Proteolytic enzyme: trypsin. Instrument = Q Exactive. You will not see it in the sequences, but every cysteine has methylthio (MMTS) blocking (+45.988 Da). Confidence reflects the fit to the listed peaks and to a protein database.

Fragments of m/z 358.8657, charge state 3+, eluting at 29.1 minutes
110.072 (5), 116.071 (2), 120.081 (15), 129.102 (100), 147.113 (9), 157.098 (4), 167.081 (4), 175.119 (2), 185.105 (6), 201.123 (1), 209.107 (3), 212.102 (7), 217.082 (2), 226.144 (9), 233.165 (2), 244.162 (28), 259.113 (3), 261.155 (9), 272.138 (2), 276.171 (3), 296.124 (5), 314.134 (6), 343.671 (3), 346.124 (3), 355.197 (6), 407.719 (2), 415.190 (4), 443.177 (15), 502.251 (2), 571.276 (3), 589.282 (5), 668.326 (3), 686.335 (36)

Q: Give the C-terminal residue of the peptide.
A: K, that is, lysine.

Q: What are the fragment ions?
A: 147.113 y1 +K, 502.251 y4 +EEP, 589.282 y5 +S, 686.335 y6 +P, 343.671 y6 2+, 407.719 y7 2+ +K, 129.102 y1-H2O, 355.197 y3-H2O, 571.276 y5-H2O, 668.326 y6-H2O, 233.165 a2, 296.124 internal PSE-H2O, 314.134 internal PSE, 346.124 internal SEE, 443.177 internal PSEE, 120.081 imm(F)

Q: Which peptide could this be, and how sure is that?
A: IFKPSEEPK
Estimated probability: 0.99

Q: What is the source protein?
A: Multicopper oxidase CueO (cueO, A0A5T0QEG6), residues 365 to 373; the same sequence is also encoded elsewhere (other genes: 2).